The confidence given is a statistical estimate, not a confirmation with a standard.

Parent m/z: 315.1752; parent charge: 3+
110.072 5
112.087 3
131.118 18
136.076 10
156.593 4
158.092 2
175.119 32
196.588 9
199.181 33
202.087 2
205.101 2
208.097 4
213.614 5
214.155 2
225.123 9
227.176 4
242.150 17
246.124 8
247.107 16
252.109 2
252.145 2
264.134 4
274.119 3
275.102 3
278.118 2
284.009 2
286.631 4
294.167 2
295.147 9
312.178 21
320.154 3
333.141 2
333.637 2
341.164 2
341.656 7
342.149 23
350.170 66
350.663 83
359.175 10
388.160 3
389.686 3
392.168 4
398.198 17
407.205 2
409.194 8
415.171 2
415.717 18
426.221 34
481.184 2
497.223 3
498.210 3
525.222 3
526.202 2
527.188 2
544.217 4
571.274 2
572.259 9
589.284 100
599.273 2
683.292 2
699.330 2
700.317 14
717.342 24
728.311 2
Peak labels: 175.119: y1 +R, 312.178: y2 +H, 156.593: y2++, 426.221: y3 +N, 213.614: y3++, 589.284: y4 +Y, 295.147: y4++, 717.342: y5 +Q, 359.175: y5++, 415.717: y6++ +L, 227.176: b2 +LL, 158.092: y1-NH3, 294.167: y2-H2O, 409.194: y3-NH3, 205.101: y3-NH3++, 571.274: y4-H2O, 572.259: y4-NH3, 286.631: y4-NH3++, 700.317: y5-NH3, 350.663: y5-NH3++, 407.205: y6-NH3++, 199.181: a2, 214.155: int(LQ-CO), 242.150: int(LQ), 252.109: int(NH), 415.171: int(YNH), 110.072: H immonium, 112.087: R-NH3 immonium, 136.076: Y immonium
Peptide call: LLQYNHR 99%
Mods: none; Chemical formula: C42H66N14O11; Error: +0.2 ppm; Measured neutral mass: 942.504 Da; Stretches of unproven order: none

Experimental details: The sample was prepared from Homo sapiens. The method of fragmentation was HCD.